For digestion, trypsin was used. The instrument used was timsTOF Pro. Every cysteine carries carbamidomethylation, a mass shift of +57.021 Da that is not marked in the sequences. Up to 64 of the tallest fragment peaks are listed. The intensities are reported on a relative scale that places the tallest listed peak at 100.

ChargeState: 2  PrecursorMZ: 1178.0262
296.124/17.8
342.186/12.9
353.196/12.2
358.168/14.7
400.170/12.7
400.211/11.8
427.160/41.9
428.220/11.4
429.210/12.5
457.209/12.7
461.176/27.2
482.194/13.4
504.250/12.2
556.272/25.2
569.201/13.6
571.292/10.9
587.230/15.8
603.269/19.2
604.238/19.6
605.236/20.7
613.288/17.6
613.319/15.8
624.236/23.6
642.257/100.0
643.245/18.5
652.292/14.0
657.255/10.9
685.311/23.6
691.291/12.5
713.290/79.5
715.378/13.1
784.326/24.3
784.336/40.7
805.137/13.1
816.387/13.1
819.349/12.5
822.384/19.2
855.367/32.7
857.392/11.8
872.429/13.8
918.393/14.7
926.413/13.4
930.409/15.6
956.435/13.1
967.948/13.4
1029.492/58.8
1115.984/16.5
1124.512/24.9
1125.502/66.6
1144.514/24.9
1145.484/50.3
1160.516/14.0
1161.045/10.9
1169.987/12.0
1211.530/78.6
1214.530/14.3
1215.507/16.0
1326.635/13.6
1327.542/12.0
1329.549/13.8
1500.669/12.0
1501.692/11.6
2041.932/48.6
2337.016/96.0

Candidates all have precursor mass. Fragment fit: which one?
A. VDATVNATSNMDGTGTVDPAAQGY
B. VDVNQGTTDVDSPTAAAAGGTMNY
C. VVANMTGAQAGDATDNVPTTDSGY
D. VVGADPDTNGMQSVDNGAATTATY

B. Matches among the b and y ions: 0 for A, 16 for B, 2 for C and 2 for D.

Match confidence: very high
Peak assignments: y(2)+ at 296.124, y(3)+ at 427.160, y(6)+ at 642.257, y(7)+ at 713.290, y(8)+ at 784.326, y(9)+ at 855.367, y(10)+ at 926.413, y(12)+ at 1124.512, y(13)+ at 1211.530, b(4)+ at 428.220, b(5)+ at 556.272, b(6)+ at 613.288, b(9)+ at 930.409, b(10)+ at 1029.492, b(11)+ at 1144.514, b(15)+ at 1500.669, y(6)-H2O+ at 624.236, b(12)-NH3+ at 1214.530, b(22)-H2O+ at 2041.932